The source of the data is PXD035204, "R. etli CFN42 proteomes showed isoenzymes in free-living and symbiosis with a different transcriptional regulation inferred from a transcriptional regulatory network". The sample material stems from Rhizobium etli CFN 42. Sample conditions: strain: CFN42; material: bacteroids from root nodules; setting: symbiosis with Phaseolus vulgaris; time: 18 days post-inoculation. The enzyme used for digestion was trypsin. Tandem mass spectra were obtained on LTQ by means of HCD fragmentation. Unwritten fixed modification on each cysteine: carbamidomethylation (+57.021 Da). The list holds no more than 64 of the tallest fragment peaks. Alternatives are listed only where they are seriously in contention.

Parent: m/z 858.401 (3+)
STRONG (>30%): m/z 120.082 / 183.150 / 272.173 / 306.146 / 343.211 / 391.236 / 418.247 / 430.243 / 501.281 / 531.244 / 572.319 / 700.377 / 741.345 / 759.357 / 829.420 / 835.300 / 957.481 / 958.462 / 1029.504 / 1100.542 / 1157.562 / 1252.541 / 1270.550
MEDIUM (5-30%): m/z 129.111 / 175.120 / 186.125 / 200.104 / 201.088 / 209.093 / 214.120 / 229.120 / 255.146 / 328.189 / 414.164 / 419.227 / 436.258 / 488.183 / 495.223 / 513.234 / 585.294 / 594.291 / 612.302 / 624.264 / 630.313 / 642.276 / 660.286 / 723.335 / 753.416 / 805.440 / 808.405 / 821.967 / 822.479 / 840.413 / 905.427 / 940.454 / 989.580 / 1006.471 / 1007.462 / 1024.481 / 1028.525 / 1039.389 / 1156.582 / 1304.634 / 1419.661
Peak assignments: imm(F) 120.082, y(1)+ 175.120, internal AQ 200.104, b(2)-NH3+ 209.093, y(2)-NH3+ 255.146, y(2)+ 272.173, b(3)-NH3+ 306.146, y(3)+ 343.211, b(4)-H2O+ 418.247, b(4)-NH3+ 419.227, y(4)+ 430.243, b(4)+ 436.258, internal PSGMD 488.183, y(5)+ 501.281, y(6)+ 572.319, y(7)+ 700.377, b(8)+ 808.405, y(8)+ 829.420, b(9)-H2O+ 905.427, y(9)-NH3+ 940.454, y(9)+ 957.481, b(10)-H2O+ 1006.471, b(10)-NH3+ 1007.462, b(10)+ 1024.481, y(10)+ 1028.525, y(12)+ 1156.582, b(12)-H2O+ 1252.541, b(12)+ 1270.550
Matches:
* QPPLPSGMDTMDFGAAQEQAASAPR (confidence 99%)
Chemical formula: C108H169N31O38S2
Matched intensity: 49%
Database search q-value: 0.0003
Protein match: Monophenol monooxygenase protein (RHE_PD00076, Q8KIL0)
Residues: 476-500